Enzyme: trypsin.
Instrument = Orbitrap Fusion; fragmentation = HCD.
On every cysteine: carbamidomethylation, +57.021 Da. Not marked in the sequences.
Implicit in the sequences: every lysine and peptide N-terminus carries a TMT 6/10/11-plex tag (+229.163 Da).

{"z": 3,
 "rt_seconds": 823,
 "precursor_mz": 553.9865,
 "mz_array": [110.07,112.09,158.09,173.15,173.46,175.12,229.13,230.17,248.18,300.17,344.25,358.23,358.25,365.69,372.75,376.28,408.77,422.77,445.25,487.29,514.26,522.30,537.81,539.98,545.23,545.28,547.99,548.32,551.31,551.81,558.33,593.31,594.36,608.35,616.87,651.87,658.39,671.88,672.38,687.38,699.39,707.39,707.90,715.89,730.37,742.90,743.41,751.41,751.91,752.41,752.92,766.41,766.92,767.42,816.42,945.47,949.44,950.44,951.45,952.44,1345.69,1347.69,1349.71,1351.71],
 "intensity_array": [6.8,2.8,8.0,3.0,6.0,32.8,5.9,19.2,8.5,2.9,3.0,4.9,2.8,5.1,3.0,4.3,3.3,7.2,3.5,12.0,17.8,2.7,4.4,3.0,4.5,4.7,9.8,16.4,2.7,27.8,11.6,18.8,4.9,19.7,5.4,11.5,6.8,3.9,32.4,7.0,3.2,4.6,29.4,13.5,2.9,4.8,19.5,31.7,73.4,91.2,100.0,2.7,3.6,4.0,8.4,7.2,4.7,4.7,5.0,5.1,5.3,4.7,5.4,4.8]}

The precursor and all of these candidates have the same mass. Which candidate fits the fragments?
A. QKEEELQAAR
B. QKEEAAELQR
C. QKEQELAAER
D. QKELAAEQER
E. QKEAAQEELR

Option A: QKEEELQAAR.

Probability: 99%
Explained peaks:
Imm-R-NH3: 112.09
y1-NH3: 158.09
y1: 175.12
y2-NH3: 229.13
tag ion: 230.17
y3-NH3: 300.17
b1: 358.23
b2²⁺: 358.25
b3²⁺: 422.77
y4: 445.25
b4²⁺: 487.29
precursor-H2O³⁺: 547.99
precursor-NH3³⁺: 548.32
b5²⁺: 551.81
y5: 558.33
b6²⁺: 608.35
y9²⁺: 651.87
b7²⁺: 672.38
y6: 687.38
b8-NH3²⁺: 699.39
b8²⁺: 707.90
b9²⁺: 743.41
y7: 816.42
y8: 945.47